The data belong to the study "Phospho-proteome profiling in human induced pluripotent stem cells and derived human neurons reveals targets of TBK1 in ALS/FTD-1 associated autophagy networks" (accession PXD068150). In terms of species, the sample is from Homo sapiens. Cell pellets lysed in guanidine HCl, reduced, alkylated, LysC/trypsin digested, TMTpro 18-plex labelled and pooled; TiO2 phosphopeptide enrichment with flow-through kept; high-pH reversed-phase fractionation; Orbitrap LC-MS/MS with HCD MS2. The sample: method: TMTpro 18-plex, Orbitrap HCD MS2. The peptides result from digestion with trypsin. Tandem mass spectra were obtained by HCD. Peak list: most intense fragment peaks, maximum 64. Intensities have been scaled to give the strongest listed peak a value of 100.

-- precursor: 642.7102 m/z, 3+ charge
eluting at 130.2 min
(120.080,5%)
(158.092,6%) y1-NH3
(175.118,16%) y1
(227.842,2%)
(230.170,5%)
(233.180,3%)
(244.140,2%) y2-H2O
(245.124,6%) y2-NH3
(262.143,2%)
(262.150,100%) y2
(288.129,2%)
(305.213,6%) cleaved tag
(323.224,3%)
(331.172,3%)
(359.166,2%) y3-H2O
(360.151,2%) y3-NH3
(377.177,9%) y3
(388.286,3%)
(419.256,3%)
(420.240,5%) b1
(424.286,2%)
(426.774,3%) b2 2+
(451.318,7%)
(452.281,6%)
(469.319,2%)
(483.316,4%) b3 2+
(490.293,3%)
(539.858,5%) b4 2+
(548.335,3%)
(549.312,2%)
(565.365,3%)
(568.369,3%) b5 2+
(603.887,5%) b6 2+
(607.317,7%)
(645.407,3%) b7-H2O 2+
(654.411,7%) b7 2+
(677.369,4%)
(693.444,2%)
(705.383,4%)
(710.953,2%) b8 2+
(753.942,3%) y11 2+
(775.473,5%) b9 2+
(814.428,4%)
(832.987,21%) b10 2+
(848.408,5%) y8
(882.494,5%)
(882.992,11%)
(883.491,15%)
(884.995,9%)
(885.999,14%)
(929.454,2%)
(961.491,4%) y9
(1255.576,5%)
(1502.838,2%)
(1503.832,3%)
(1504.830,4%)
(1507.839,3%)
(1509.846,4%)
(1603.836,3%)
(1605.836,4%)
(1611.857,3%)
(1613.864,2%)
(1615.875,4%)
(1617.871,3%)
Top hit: (+304.21)-DK(+304.21)ILGATIEN(+0.98)SR (firm, 99%)
Molecular formula: C71[13C]14H146N18[15N]4O27
Theoretical neutral mass: 1925.1079 Da
Source protein: Keratin, type I cytoskeletal 19 (KRT19, P08727)
Residues: 139-150
Organism: Homo sapiens
Order not fixed by the main ion series: none